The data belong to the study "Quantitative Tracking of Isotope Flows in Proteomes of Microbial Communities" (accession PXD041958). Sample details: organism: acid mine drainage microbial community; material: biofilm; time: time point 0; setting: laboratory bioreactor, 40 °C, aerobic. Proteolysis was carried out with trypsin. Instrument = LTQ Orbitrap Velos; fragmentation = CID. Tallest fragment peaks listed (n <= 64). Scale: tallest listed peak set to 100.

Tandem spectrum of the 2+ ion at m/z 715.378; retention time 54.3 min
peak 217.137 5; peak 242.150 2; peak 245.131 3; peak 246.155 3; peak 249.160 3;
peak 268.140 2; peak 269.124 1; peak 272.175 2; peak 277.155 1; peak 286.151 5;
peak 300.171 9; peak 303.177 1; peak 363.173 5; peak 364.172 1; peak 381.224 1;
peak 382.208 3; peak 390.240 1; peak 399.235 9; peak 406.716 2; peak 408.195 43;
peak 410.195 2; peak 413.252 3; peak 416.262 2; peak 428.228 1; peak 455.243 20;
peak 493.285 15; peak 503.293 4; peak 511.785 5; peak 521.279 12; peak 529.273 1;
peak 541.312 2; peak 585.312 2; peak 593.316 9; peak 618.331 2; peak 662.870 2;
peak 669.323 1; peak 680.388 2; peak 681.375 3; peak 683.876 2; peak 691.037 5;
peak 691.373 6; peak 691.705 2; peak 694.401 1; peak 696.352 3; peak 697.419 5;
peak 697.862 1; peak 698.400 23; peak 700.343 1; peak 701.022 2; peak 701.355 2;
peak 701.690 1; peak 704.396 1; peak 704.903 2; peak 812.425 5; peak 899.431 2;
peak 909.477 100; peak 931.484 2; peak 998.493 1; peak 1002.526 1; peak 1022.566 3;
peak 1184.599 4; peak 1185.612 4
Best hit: MIYIPPPDKEAR, probability 0.99
Chemical formula: C65H104N16O18S | Intensity explained: 64% | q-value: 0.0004 | Neutral mass: 1428.741 Da | Stretches of unproven order: M1-I2, P6-D8, K9-E10, A11-R12
Explained peaks:
mz,ion
246.16,y2
503.29,y4
406.72,y7^2
909.48,y8
455.24,y8^2
1022.57,y9
511.79,y9^2
593.32,y10^2
245.13,b2
408.20,b3
521.28,b4
618.33,b5
1184.60,b10
217.14,a2
493.29,a4
249.16,IY-CO internal
277.16,IY internal
390.24,IYI internal
1185.61,b10+i